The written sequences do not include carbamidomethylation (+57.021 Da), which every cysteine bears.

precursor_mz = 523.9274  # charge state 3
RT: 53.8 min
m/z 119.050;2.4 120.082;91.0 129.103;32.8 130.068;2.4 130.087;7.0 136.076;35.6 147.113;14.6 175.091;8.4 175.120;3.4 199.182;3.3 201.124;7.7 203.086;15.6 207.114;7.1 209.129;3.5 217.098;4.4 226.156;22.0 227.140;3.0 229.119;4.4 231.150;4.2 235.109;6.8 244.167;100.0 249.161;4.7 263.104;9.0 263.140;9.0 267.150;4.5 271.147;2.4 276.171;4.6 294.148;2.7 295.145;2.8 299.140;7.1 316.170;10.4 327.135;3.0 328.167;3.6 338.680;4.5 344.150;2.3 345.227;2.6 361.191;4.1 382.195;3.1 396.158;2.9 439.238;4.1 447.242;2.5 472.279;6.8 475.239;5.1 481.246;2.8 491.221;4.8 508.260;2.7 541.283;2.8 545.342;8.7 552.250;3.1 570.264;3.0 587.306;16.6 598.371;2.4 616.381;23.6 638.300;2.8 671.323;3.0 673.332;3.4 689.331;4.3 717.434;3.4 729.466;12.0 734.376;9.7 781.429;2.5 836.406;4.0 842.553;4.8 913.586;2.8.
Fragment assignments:
120.082: Imm-F
129.103: y1-H2O
130.087: y1-NH3
136.076: Imm-Y
147.113: y1
201.124: int. DL-CO
207.114: int. SF-CO
217.098: int. SF-H2O
226.156: y2-H2O
227.140: y2-NH3
229.119: int. DL
235.109: int. SF
244.167: y2
263.104: int. FD
267.150: int. FF-CO
276.171: b2
295.145: int. FF
299.140: int. YY-CO
327.135: int. YY
439.238: b3
472.279: y4
587.306: y5
671.323: b5-H2O
689.331: b5
734.376: y6
836.406: b6
Plausible peptides: {"FKYYSFFDLDPK": 0.70, "FKYYSFFDLN[+0.9840]PK": 0.20}
The evidence is split between these peptides.
Measured neutral mass: 1568.760 Da

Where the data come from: The analysed material came from Homo sapiens. Digestion enzyme: trypsin. Fragmentation method: HCD.